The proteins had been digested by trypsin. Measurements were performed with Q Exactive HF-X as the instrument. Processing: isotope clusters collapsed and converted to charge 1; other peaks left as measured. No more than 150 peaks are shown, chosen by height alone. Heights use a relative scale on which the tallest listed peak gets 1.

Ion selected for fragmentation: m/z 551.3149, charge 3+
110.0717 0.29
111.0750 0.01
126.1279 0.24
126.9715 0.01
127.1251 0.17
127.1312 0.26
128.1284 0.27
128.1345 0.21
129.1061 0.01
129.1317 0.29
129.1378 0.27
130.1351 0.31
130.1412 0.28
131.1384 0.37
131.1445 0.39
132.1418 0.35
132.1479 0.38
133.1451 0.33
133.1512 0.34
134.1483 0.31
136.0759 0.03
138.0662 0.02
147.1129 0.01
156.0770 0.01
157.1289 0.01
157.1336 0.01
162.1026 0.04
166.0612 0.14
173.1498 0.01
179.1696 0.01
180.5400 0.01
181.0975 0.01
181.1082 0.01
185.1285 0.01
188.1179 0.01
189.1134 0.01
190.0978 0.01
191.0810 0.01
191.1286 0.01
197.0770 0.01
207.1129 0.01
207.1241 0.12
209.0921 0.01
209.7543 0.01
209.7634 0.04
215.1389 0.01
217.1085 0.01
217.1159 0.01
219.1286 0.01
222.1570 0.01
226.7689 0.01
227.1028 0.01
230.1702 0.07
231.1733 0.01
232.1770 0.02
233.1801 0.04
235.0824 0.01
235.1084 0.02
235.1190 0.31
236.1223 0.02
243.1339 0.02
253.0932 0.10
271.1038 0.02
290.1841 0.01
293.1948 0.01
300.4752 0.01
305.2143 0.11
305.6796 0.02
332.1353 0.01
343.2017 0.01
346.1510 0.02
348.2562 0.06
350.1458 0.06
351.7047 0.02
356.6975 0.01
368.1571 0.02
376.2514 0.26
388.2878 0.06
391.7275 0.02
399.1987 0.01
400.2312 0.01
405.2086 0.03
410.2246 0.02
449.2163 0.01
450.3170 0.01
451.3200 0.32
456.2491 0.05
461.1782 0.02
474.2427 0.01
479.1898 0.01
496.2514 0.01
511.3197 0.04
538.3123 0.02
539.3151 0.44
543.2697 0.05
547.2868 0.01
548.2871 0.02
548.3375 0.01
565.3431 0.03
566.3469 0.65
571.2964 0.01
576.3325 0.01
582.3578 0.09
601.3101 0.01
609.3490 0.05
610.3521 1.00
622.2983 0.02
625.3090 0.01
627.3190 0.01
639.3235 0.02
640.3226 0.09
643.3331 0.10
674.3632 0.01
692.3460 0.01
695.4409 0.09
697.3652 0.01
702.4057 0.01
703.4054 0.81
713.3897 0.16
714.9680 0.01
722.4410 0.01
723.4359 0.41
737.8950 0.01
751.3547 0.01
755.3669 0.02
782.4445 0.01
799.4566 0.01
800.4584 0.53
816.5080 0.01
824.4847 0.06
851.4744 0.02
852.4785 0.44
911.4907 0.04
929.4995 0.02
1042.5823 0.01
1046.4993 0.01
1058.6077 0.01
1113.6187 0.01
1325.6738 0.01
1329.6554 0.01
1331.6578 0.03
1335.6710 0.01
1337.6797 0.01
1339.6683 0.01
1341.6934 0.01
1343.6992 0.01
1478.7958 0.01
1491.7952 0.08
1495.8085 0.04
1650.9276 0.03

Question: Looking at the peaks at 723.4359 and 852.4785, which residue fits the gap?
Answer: Between the peaks lies a gap of 129.0426, matching glutamate (E), for which the residue mass is 129.0426.

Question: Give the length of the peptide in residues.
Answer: The peptide is 9 residues long.

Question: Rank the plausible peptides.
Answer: [TMTpro]-AYAIEPHDK[TMTpro]
Chance of being right: 99%

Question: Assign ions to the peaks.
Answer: 110.0717 -> immonium H; 111.0750 -> immonium H iso1; 126.1279 -> reporter ion; 127.1251 -> reporter ion; 127.1312 -> reporter ion; 128.1284 -> reporter ion; 128.1345 -> reporter ion; 129.1317 -> reporter ion; 129.1378 -> reporter ion; 130.1351 -> reporter ion; 130.1412 -> reporter ion; 131.1384 -> reporter ion; 131.1445 -> reporter ion; 132.1418 -> reporter ion; 132.1479 -> reporter ion; 133.1451 -> reporter ion; 133.1512 -> reporter ion; 134.1483 -> reporter ion; 136.0759 -> immonium Y; 157.1336 -> internal AI-CO; 185.1285 -> internal AI; 207.1129 -> internal YA-CO; 207.1241 -> internal PH-CO; 209.0921 -> internal EP-H2O; 215.1389 -> internal IE-CO; 227.1028 -> internal EP; 235.1084 -> internal YA; 235.1190 -> internal PH; 236.1223 -> internal PH iso1; 243.1339 -> internal IE; 253.0932 -> internal HD; 305.2143 -> cleaved tag; 343.2017 -> y3-H2O^2; 348.2562 -> a1; 350.1458 -> internal PHD; 376.2514 -> b1; 391.7275 -> y4-H2O^2; 451.3200 -> y1; 456.2491 -> y5-H2O^2; 479.1898 -> internal EPHD; 511.3197 -> a2; 539.3151 -> b2; 548.3375 -> y2-H2O; 566.3469 -> y2; 582.3578 -> a3; 601.3101 -> b8^2; 610.3521 -> b3; 695.4409 -> a4; 703.4054 -> y3; 723.4359 -> b4; 782.4445 -> y4-H2O; 800.4584 -> y4; 824.4847 -> a5; 852.4785 -> b5; 911.4907 -> y5-H2O; 929.4995 -> y5; 1042.5823 -> y6; 1113.6187 -> y7